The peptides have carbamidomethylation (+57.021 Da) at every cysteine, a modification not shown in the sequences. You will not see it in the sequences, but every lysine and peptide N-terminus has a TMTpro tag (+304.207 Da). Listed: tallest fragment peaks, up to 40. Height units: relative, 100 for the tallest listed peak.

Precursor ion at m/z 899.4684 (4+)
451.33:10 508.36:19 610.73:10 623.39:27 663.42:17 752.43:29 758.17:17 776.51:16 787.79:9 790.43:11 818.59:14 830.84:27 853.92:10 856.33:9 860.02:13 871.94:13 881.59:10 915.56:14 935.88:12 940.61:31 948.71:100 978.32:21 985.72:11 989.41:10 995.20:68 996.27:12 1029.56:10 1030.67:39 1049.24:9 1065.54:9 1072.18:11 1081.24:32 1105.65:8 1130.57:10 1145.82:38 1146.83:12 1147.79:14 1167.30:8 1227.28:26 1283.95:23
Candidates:
  SALGAEDNYTLVSHLIATEYLNYEDGK - 99%
Molecular formula: C148[13C]14H250N34[15N]4O53
Calculated mass: 3593.8387 Da
Precursor error: +1.6 ppm
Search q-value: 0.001
Source protein: Methionine--tRNA ligase, cytoplasmic (MARS1, P56192)
Residues: 567-593
Organism: Homo sapiens
Cleavage: one end was not made by the enzyme
Order not shown by the fragments: S1-S13, H14-I16
Fragment matches:
b16²⁺ 995.20
b17²⁺ 1030.67
b19²⁺ 1145.82
b18²⁺ 1081.24
y4 752.43
y3 623.39
b20²⁺ 1227.28
b21²⁺ 1283.95
y2 508.36
y5 915.56
y14²⁺ 985.72
b18-H2O²⁺ 1072.18
y6 1029.56
y1 451.33

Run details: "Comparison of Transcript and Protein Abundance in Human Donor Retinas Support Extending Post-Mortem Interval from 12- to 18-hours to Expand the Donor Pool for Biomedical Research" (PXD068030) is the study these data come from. Derived from Homo sapiens. Experimental condition: material: retina (macular punch inferior to fovea); mixed in multiplex: post-mortem interval 12 h and 18 h, 7 donors; fraction: high pH fraction 29% acetonitrile. The enzyme used for digestion was trypsin. Instrument and fragmentation method: Orbitrap Eclipse, CID. MS2 resolution: low (0.5 m/z tolerance).